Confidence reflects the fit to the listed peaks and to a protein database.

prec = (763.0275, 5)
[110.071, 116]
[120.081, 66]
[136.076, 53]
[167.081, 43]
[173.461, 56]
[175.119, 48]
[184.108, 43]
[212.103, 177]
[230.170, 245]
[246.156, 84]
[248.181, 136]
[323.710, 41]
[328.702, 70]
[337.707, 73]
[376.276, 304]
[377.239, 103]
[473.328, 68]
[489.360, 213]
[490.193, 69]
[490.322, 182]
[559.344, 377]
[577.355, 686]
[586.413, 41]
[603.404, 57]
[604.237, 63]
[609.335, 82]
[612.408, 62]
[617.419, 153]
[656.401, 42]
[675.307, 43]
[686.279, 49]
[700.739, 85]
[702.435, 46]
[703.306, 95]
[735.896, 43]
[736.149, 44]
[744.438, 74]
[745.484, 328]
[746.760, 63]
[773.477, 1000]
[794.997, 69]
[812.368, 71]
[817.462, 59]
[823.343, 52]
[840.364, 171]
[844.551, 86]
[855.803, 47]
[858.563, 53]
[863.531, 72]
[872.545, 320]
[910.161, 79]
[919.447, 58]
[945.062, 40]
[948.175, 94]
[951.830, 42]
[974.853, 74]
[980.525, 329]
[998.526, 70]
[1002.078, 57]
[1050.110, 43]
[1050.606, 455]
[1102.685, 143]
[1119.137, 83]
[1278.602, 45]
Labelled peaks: 376.276 [y(1)+] | 489.360 [y(2)+] | 617.419 [y(3)+] | 745.484 [y(4)+] | 858.563 [y(5)+] | 1102.685 [y(7)+] | 794.997 [y(9)++] | 863.531 [y(10)++] | 945.062 [y(11)++] | 1002.078 [y(12)++] | 1050.606 [y(13)++] | 700.739 [y(13)+++] | 1119.137 [y(14)++] | 817.462 [y(16)+++] | 855.803 [y(17)+++] | 910.161 [y(18)+++] | 948.175 [y(19)+++] | 980.525 [y(20)+++] | 377.239 [b(1)+] | 490.322 [b(2)+] | 577.355 [b(3)+] | 773.477 [b(5)+] | 872.545 [b(6)+] | 559.344 [b(3)-H2O+] | 656.401 [b(4)-H2O+] | 844.551 [a(6)+] | 184.108 [internal PN-CO] | 212.103 [internal PN] | 490.193 [internal PNYD] | 604.237 [internal PNYDN] | 703.306 [internal PNYDNV] | 998.526 [internal PNYHK[+229.1629]E] | 110.071 [immonium H] | 120.081 [immonium F] | 136.076 [immonium Y] | 230.170 [whole tag]
Likeliest peptide: [+229.1629]-FLSPVVPNYDNVHPNYHK[+229.1629]EPFLQQLK[+229.1629] [0.99]
Chemical formula: C171[13C]12H275N40[15N]3O45
Bonds covered: 21 of 25
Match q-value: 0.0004

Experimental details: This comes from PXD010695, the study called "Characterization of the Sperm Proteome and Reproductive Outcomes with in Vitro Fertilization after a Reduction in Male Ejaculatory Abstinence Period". Species of origin: Homo sapiens. Sample conditions: material: sperm from semen; clinical group: normal. The peptides result from digestion with trypsin. Fragmentation was carried out by HCD, with Orbitrap Fusion as the instrument.